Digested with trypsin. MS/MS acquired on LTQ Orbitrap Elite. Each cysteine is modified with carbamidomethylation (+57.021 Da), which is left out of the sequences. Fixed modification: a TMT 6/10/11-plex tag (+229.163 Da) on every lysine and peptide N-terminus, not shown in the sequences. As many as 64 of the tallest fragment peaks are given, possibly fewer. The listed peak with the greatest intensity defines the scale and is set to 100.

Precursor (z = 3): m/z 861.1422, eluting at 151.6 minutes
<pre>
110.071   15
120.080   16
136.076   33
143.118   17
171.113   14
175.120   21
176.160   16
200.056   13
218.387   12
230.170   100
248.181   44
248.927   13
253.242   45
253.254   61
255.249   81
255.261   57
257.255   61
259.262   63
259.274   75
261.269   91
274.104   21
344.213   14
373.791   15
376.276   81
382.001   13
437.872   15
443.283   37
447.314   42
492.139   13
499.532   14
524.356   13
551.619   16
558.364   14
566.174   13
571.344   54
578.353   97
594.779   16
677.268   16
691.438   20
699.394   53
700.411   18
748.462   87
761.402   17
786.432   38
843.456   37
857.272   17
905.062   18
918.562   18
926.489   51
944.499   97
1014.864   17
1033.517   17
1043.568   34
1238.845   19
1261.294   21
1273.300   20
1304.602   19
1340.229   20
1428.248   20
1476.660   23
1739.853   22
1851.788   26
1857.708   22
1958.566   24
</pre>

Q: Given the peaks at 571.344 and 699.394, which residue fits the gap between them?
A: Delta = 128.050; match: glutamine (Q) (residue mass 128.059).

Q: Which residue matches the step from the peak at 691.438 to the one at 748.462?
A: The spacing comes out at 57.024. That corresponds to glycine (G), residue mass 57.021.

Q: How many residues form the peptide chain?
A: It contains 21 residues.

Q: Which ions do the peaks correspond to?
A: 136.076 is Imm-Y, 230.170 is whole tag, 274.104 is int SEG, 344.213 is b1, 376.276 is y1, 443.283 is b2, 447.314 is y2, 571.344 is b3, 578.353 is y3, 691.438 is y4, 699.394 is b4, 748.462 is y5, 786.432 is b5, 843.456 is b6, 918.562 is y7, 926.489 is b7-H2O, 944.499 is b7, 1043.568 is b8

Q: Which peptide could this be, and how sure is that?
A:
#1 NVQQSGTVASEGLYGLGIMAK, very strong

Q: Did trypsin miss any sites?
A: No site was missed.